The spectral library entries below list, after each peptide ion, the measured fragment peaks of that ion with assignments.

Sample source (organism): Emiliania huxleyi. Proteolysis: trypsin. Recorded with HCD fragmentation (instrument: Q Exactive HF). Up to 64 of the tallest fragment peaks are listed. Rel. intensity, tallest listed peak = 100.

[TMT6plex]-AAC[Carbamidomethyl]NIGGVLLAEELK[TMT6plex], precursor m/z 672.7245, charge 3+
102.055 4 imm E
120.081 21
136.076 14
147.077 20
155.082 6
157.134 8
159.092 5
173.092 6
173.150 6
175.119 7
176.160 4
183.149 4
185.129 5
186.124 5
186.153 6
188.160 7
197.129 4
199.181 10
201.087 10
227.103 8
227.176 6
230.066 9
230.170 76 whole tag
241.082 4
244.129 58
248.181 11
259.093 3
263.139 5
266.641 4
273.212 6 a1
301.208 10 b1
315.260 4
323.663 5
343.254 6
357.694 14
358.229 4
359.249 3 y1-NH3
366.208 18
372.245 11 b2
376.276 100 y1
380.205 19
390.761 3
400.202 4
408.716 22
437.226 15
486.760 7
489.360 36 y2
532.276 8 b3
539.340 4
596.777 4
597.278 5
600.392 4 y3-H2O
618.402 16 y3
631.361 5
646.318 27 b4
651.030 5
747.446 7 y4
759.403 8 b5
778.430 3
816.424 7 b6
818.482 7 y5
873.445 42 b7
891.514 4
972.514 16 b8
Estimated probability: 99%

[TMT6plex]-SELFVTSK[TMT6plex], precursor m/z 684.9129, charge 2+
110.072 6
120.081 9 imm F
133.043 4
136.076 5
155.082 4
173.150 9
175.119 10
176.160 9
186.153 10
188.160 9
217.082 8
229.119 5
229.167 4
230.170 100 whole tag
247.197 4
248.181 20
273.212 9
279.184 5
289.207 4 a1
293.181 6
299.192 4
301.207 5
317.202 21 b1
328.700 5
330.234 4
343.255 5
351.190 15
358.229 7
359.213 6
376.276 48 y1
418.250 9 a2
446.245 26 b2
458.281 6
459.241 4
463.308 8 y2
472.272 21
487.308 6
494.276 6
494.778 15
505.319 19
508.775 4
517.283 3
531.334 5 a3
538.294 6
543.286 5
552.291 4
557.363 5
559.329 15 b3
564.356 10 y3
585.356 19
587.828 4
616.350 5
634.361 12
656.393 46
663.425 7 y4
678.403 5 a4
705.397 7
706.398 16 b4
755.462 23
792.429 4
805.465 4 b5
810.493 4 y5
868.546 3
1213.698 3
Estimated probability: 99%

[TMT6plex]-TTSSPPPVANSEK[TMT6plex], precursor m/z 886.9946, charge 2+
169.134 4 int. PV-CO
173.150 15
175.157 3
176.160 11
186.153 5
188.160 13
197.129 3 int. PV
229.168 3
230.171 100 whole tag
233.739 4
248.181 5
259.197 3
273.213 3
276.299 3
287.192 5
294.182 3 int. PPV
301.208 3
303.224 13 a1
313.244 3
317.203 3
331.218 30 b1
344.214 3
369.658 3
376.276 34 y1
386.261 3
388.240 10
391.235 3 int. PPPV
404.271 5 a2
414.255 9 b2-H2O
432.266 23 b2
447.276 4
449.170 3
458.511 3
475.272 9
481.358 3
491.304 13 a3
501.287 11 b3-H2O
505.319 5 y2
519.298 41 b3
535.807 19 y8^2
548.325 4
566.293 3 int. PPVANS
570.310 3
576.319 4
578.335 28 a4
584.333 10 y9^2
588.320 24 b4-H2O
592.352 11 y3
606.330 35 b4
641.383 5
665.025 3
689.366 3 y4-NH3
695.335 3
706.394 11 y4
777.430 15 y5
970.922 3
973.552 24 y7
1010.526 3
1070.606 20 y8
1167.658 18 y9
1415.763 15
1415.871 15
1475.125 3
1762.364 3
Estimated probability: 99%

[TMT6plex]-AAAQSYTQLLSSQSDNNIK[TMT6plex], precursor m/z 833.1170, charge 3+
101.071 4 imm Q
110.072 8
119.049 4
120.081 5
136.076 50 imm Y
173.150 7
175.119 9
176.160 5
183.113 4 int. LS-H2O
186.153 7
188.160 9
198.076 6
198.088 4 int. QS-H2O
199.072 4
201.123 4 int. LS
212.103 5 int. TQ-H2O
216.098 4 int. QS
223.108 7
230.114 12 int. TQ
230.170 100 whole tag
247.108 6
247.197 4
248.181 23
273.212 10 a1
301.207 15 b1
301.244 4
320.685 20
334.140 11
343.255 5
344.250 4 a2
372.245 16 b2
375.273 4
376.276 90 y1
388.219 4
400.276 4
402.216 6
433.298 8
443.282 22 b3
443.735 4
447.313 4
452.740 13
459.277 5
460.308 6
461.253 4
461.745 10
465.740 7
489.360 17 y2
504.335 7
516.770 9
523.345 9
543.344 4 a4
571.341 28 b4
572.322 8
582.317 5
603.404 6 y3
640.362 24 b5-H2O
658.372 25 b5
687.387 5
733.481 14
821.436 9 b6
919.505 5 y6
922.482 6 b7
1050.545 7 b8
1409.454 4
Estimated probability: 99%

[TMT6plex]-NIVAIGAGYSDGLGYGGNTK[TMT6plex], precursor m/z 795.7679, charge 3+
119.050 9
136.076 100 imm Y
143.118 6 int. VA-CO
171.113 4 int. VA
173.150 5
176.160 4
186.088 4 int. GAG
186.153 4
188.160 5
193.097 31 int. GY-CO
203.067 4 int. SD
221.092 7 int. GY
229.167 4
230.170 62 whole tag
242.077 3 int. SDG-H2O
242.150 3 int. AIG
248.181 3
251.103 3 int. YS
259.197 3
260.088 8 int. SDG
261.160 5
287.182 3 y3-H2O^2
287.192 10
314.205 8
316.218 5 a1
321.156 5
327.167 3
343.255 3
344.213 23 b1
370.747 8
372.281 7
376.276 46 y1
399.258 22
400.276 9
405.141 4
429.303 15 a2
434.776 5
457.297 35 b2
459.314 4 y2-H2O
463.287 4
477.324 21 y2
487.309 3
504.335 6
528.335 8
556.366 42 b3
591.367 8 y3
603.402 4
627.403 72 b4
647.409 3
648.388 14 y4
675.404 4
687.400 5 y5-H2O
688.380 5 y5-NH3
705.410 34 y5
740.487 17 b5
746.440 5
797.508 16 b6
859.525 3
868.473 6 y6
868.545 10 b7
916.567 3
925.495 13 y7
925.568 21 b8
988.566 6
Estimated probability: 99%